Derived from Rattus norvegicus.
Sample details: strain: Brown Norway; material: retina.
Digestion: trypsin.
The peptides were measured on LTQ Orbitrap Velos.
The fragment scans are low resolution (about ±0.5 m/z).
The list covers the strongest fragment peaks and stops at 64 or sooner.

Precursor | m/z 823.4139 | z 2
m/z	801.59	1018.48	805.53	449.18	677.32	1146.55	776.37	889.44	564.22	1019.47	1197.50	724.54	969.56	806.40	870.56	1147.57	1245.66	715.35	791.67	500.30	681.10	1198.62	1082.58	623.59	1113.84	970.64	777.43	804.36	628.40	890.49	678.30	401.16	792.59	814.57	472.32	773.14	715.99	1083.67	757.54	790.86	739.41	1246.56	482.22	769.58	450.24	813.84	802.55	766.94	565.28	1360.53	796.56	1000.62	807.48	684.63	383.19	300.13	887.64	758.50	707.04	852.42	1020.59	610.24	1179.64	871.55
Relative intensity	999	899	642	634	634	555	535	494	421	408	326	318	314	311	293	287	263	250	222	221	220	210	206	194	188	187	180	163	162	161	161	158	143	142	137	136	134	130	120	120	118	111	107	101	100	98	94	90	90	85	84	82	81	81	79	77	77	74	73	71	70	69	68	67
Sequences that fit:
- TPSDVKELVLDNC(+57.02)R - 99%
Modified residues: carbamidomethylation on C13
Formula: C68H116N20O25S
Precursor mass error: -0.5 ppm
Protein: Acidic leucine-rich nuclear phosphoprotein 32 family member A (Anp32a, P49911)
Residues whose order the peaks leave open: N12-R14
Peaks accounted for: [(383.19, "b4-H2O"), (401.16, "b4"), (449.18, "y3"), (450.24, "y3 13C"), (472.32, "a5"), (482.22, "b5-H2O"), (500.30, "b5"), (564.22, "y4"), (565.28, "y4 13C"), (610.24, "b6-H2O"), (623.59, "y10++"), (628.40, "b6"), (677.32, "y5"), (678.30, "y5 13C"), (681.10, "y11++"), (724.54, "y12++"), (739.41, "b7-H2O"), (773.14, "y13++"), (776.37, "y6"), (777.43, "y6 13C"), (814.57, "precursor-H2O++"), (852.42, "b8-H2O"), (870.56, "b8"), (889.44, "y7"), (890.49, "y7 13C"), (969.56, "b9"), (970.64, "b9 13C"), (1018.48, "y8"), (1019.47, "y8 13C"), (1082.58, "b10"), (1083.67, "b10 13C"), (1146.55, "y9"), (1147.57, "y9 13C"), (1179.64, "b11-H2O"), (1197.50, "b11"), (1198.62, "b11 13C"), (1245.66, "y10"), (1246.56, "y10 13C")]